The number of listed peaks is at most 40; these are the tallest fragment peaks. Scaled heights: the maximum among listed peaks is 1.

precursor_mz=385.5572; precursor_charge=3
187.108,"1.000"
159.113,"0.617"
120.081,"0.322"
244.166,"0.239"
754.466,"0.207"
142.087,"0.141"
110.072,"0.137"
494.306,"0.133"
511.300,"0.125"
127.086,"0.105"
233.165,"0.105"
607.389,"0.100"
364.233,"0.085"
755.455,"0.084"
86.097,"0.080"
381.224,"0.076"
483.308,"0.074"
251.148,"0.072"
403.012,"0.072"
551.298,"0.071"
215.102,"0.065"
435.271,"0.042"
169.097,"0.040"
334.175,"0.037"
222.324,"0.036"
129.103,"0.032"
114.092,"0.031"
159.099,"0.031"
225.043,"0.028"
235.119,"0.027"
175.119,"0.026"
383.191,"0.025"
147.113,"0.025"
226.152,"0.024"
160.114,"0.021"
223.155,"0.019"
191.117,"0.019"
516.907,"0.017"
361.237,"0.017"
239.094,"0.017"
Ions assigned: 147.113 is y1 +K, 244.166 is y2 +P, 381.224 is y3 +H, 191.117 is y3(2+), 494.306 is y4 +L, 607.389 is y5 +I, 754.466 is y6 +F, 215.102 is b2 +DV, 129.103 is y1-H2O, 383.191 is b4-H2O, 187.108 is a2, 223.155 is LH-CO internal, 235.119 is HP internal, 251.148 is LH internal, 334.175 is SVF internal, 364.233 is ILH internal, 511.300 is FILH internal, 86.097 is immonium L/I, 110.072 is immonium H, 120.081 is immonium F
Rank 1: DVSVFILHPK - very high
PTMs: none
Theoretical neutral mass: 1153.6495 Da
Error: +0.2 ppm
Intensity explained: 64%
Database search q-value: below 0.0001
Observed mass: 1153.650 Da
Order not fixed by the main ion series: D1-V2, S3-V4

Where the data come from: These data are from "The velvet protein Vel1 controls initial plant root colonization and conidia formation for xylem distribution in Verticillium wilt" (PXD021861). The specimen is from Verticillium dahliae JR2. Experimental condition: strain: JR2; material: mycelium; medium: potato dextrose medium; time: 72 h growth; extract: GFP-Trap affinity pull-down. Proteins were subjected to digestion with trypsin. For these measurements the instrument was Q Exactive HF. Fragments with a clear isotope pattern were recalculated as singly charged ions.